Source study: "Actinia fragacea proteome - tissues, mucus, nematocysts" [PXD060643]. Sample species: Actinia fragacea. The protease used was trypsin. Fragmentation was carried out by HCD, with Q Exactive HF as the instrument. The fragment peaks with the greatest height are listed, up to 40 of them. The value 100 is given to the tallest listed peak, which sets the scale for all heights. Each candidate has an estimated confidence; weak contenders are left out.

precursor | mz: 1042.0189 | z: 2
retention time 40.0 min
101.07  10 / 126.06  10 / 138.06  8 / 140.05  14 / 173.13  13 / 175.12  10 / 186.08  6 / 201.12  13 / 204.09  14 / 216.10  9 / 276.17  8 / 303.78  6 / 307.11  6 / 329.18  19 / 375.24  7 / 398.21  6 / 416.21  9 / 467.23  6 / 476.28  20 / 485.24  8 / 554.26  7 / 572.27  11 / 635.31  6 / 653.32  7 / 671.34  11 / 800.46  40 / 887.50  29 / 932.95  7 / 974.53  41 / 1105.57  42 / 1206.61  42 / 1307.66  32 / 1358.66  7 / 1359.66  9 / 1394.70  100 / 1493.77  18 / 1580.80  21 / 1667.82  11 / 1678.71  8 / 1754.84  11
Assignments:
101.07	imm(Q)
173.13	a2
175.12	y1
201.12	b2
216.10	int QS
276.17	y2
329.18	b3
375.24	y3
398.21	b4-H2O
416.21	b4
476.28	y4
485.24	b5-H2O
572.27	b6-H2O
671.34	b7-H2O
800.46	y7
887.50	y8
932.95	y18-H2O++
974.53	y9
1105.57	y10
1206.61	y11
1307.66	y12
1394.70	y13
1493.77	y14
1580.80	y15
1667.82	y16
Sequences that fit:
* SIQSSSVSTTMSSPQVTVTR 0.99
Modifications: none | Elemental formula: C84H147N25O34S | Explained intensity: 81% | Cleavages seen: 16 of 19 | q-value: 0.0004 | Protein: Major antigen-like (LOC116302485, A0A6P8ILG1) | Neutral mass: 2082.023 Da | Termini: one end was not made by the enzyme | Residues the ladder does not order: S1-I2, P14-V16